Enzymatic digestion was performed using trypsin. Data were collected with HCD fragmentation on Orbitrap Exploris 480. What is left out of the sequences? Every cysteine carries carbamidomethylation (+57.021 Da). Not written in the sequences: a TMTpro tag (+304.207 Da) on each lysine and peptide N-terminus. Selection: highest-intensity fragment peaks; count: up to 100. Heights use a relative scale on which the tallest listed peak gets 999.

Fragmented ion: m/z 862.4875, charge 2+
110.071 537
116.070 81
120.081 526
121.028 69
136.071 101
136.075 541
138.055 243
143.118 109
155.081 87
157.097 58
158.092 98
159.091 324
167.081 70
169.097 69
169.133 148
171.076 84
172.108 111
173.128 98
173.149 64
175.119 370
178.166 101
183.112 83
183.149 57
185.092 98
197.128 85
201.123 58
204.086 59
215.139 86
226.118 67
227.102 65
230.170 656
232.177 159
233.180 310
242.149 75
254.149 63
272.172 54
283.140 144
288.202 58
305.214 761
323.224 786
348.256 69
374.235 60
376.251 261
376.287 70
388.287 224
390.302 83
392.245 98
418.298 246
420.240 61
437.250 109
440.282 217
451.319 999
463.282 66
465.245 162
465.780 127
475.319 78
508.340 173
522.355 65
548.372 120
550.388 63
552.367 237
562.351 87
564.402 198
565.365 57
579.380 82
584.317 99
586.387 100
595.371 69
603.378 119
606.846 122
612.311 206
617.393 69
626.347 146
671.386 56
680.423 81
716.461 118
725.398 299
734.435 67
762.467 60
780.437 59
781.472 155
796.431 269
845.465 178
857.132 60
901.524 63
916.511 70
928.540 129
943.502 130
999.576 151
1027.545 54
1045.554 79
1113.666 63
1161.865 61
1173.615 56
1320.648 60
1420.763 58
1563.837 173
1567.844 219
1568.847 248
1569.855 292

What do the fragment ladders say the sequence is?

Precursor: m/z 862.4875; charge: 2+; neutral mass: 1722.960 Da.

Reading the y ions from the C-terminus, with water plus a proton (19.018) as the start:
y1 451.319: +432.301 = K(+304.21)
y2 552.367: +101.048 = T
y3 680.423: +128.056 = Q
y4 781.472: +101.049 = T
y5 928.540: +147.068 = F
y6 999.576: +71.036 = A
Mass difference, last y ion to MH+: 724.39 = a stretch that the mass alone does not identify

b-ion series, N-terminus onward, starting at 1.007 (a proton):
b1 465.245: +464.238 = C(+57.02) with the terminal +304.21
b2 612.311: +147.066 = F
b3 725.398: +113.087 = L/I
b4 796.431: +71.033 = A
b5 943.502: +147.071 = F

This spectrum was matched to CFLAFTQTK, which has a computed mass of 1722.962 Da. The mass differences alone cannot distinguish L from I.

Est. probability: 99%
Explained peaks:
  120.08 imm. F
  305.21 cleaved tag
  437.25 a1
  451.32 y1
  465.25 b1
  552.37 y2
  584.32 a2
  612.31 b2
  680.42 y3
  725.40 b3
  781.47 y4
  796.43 b4
  928.54 y5
  943.50 b5
  999.58 y6